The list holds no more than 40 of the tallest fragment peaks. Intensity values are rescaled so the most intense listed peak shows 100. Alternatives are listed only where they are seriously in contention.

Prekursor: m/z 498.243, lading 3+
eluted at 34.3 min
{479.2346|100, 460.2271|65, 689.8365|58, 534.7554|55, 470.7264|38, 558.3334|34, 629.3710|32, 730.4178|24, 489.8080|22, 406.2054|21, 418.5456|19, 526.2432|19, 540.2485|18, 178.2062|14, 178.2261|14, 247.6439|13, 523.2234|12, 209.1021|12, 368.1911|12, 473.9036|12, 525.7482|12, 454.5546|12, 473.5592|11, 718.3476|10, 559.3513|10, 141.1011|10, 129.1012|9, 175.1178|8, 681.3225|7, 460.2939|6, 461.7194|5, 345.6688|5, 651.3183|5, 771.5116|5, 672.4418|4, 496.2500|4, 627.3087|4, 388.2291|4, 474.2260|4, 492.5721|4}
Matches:
  (pyro)-QAK(gg)QESTEYRR, probability 99%
Mods: cyclisation to pyroglutamate on the N-terminus and a diglycine remnant of ubiquitin on K3 | Elemental formula: C61H97N21O23 | Monoisotopic mass: 1491.7066 Da | Intensity explained: 23% | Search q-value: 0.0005 | Protein: Vimentin (VIM, P08670) | Precursor neutral mass: 1491.707 Da
Peak annotations: 175.1178 y1; 247.6439 y3²⁺; 406.2054 y6²⁺; 470.7264 y7²⁺; 534.7554 y8²⁺; 461.7194 y7-H2O²⁺; 525.7482 y8-H2O²⁺; 526.2432 y8-NH3²⁺

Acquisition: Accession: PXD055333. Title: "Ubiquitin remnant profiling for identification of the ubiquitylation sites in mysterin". Material from Homo sapiens was analysed. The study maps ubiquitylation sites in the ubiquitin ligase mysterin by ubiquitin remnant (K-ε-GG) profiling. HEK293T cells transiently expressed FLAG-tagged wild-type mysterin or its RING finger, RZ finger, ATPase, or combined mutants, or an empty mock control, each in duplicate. Sample details: strain: HEK293T; material: cells; genotype: mysterin RING finger mutant (H4014N) overexpression; extract: K-ε-GG ubiquitin remnant peptide enrichment. Proteins were digested with trypsin. Acquisition details: instrument Orbitrap Fusion Lumos, fragmentation HCD.